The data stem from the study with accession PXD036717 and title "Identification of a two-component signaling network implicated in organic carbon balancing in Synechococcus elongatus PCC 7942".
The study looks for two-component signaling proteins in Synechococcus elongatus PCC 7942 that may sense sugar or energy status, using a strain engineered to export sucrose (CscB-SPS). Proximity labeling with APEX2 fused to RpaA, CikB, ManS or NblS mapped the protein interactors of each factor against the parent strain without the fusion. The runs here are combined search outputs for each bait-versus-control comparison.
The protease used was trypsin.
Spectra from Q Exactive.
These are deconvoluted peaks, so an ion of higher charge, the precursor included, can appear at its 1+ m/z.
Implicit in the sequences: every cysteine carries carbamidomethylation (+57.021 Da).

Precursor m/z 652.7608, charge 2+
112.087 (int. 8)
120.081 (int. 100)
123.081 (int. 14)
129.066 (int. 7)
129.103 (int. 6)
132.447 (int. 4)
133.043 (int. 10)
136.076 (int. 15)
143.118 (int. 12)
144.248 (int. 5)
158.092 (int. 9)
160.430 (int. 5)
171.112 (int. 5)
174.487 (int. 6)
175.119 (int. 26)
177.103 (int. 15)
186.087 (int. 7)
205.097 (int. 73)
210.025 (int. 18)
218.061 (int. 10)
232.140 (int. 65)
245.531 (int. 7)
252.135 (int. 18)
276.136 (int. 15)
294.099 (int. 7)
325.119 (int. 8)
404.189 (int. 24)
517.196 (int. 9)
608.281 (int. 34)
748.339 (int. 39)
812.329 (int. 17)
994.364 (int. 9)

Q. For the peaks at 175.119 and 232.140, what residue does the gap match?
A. Delta = 57.021; match: glycine (G) (residue mass 57.021).

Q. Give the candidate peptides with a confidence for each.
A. FGAGCGM[Oxidation]GFGDGR 99%

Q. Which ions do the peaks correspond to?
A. R-NH3 immonium at 112.087; F immonium at 120.081; internal GA at 129.066; C(cam) immonium at 133.043; y1-NH3+ at 158.092; y1+ at 175.119; a2+ at 177.103; internal GAG at 186.087; b2+ at 205.097; internal GC at 218.061; y2+ at 232.140; b3+ at 276.136; y4+ at 404.189; y6+ at 608.281; y8-CH4SO+ at 748.339; y8+ at 812.329

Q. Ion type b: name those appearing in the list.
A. b2 and b3.